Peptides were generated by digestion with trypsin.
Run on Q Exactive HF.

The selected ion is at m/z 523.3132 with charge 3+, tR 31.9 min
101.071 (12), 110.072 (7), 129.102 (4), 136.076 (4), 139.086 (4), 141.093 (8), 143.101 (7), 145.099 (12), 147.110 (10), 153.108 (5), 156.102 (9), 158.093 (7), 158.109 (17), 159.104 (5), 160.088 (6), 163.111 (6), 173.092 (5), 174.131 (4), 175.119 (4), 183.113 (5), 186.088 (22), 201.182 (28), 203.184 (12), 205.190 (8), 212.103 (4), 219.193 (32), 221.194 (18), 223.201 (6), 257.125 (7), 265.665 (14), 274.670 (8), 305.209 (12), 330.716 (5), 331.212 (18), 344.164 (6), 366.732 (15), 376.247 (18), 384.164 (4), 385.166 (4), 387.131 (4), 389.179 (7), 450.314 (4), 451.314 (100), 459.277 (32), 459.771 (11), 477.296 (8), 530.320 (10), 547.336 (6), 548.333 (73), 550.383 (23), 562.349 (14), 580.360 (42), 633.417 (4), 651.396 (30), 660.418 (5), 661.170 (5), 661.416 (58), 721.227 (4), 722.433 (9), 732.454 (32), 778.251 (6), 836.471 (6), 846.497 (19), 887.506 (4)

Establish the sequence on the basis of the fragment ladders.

The precursor appears at m/z 523.3132 with charge 3+; its neutral mass is 1566.918 Da.

y series read C-terminus first; origin at water plus a proton (19.018):
y1 451.314: +432.296 = K(+304.21)
y2 580.360: +129.046 = E
y3 651.396: +71.036 = A
y4 722.433: +71.037 = A
y5 836.471: +114.038 = N
End of the y ladder to MH+: 731.45 = a stretch of undetermined residues

b ladder from the N-terminus, baseline proton = 1.007:
b1 376.247: +375.240 = A with the terminal +304.21
b2 477.296: +101.049 = T
b3 548.333: +71.037 = A
b4 661.416: +113.083 = L/I
b5 732.454: +71.038 = A
b6 846.497: +114.043 = N

The spectrum matches (itraq8)-ATALANAAEK(itraq8), whose calculated mass is 1566.919 Da. The steps do not tell L from I, so the letters chosen there are not shown by the ladders.

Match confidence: firm, 99%
Fragment annotation:
mz,ion
158.093,int(AN-CO)
173.092,int(TA)
186.088,int(AN)
257.125,int(ANA)
376.247,b1
451.314,y1
477.296,b2
530.320,b3-H2O
548.333,b3
562.349,y2-H2O
580.360,y2
651.396,y3
661.416,b4
722.433,y4
732.454,b5
836.471,y5
846.497,b6